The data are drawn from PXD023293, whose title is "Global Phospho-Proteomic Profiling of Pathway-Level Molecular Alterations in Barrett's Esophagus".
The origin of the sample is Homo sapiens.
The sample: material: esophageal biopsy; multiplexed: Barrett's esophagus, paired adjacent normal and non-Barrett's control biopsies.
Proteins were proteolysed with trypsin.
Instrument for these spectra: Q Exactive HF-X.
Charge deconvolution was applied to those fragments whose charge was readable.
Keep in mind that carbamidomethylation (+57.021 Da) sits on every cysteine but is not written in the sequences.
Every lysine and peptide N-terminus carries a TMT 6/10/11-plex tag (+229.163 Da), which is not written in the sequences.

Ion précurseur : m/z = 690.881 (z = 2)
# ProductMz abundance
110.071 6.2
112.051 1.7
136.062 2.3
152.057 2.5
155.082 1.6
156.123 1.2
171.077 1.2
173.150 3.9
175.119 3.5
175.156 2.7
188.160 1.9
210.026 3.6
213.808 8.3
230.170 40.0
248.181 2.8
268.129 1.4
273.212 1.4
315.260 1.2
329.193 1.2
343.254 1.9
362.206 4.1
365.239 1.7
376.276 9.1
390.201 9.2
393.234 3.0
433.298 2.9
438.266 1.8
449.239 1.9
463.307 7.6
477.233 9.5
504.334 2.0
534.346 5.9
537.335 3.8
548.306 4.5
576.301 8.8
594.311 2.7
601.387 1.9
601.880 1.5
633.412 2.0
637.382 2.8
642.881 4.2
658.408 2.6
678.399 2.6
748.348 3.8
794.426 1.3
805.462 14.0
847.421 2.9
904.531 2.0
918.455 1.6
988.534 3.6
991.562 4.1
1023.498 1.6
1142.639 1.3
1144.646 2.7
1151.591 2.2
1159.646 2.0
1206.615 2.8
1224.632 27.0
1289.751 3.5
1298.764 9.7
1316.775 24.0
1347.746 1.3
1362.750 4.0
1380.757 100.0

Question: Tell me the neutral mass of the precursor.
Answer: 1379.747 Da, calculated as (m/z − 1.00728) × 2.

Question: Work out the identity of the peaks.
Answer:
230.170,tag ion
362.206,a_1
376.276,y_1
390.201,b_1
449.239,a_2
463.307,y_2
477.233,b_2
534.346,y_3
548.306,a_3
576.301,b_3
633.412,y_4
748.348,b_5
805.462,y_6
847.421,b_6
904.531,y_7
918.455,b_7
991.562,y_8
1380.757,p

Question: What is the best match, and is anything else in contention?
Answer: CSVN[+0.9840]GVASK [90%]

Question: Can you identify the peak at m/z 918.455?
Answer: Ion b_7 is the peak at m/z 918.455: the first 7 residues (CSVNGVA), charge 1+.

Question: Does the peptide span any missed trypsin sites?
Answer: No site was missed.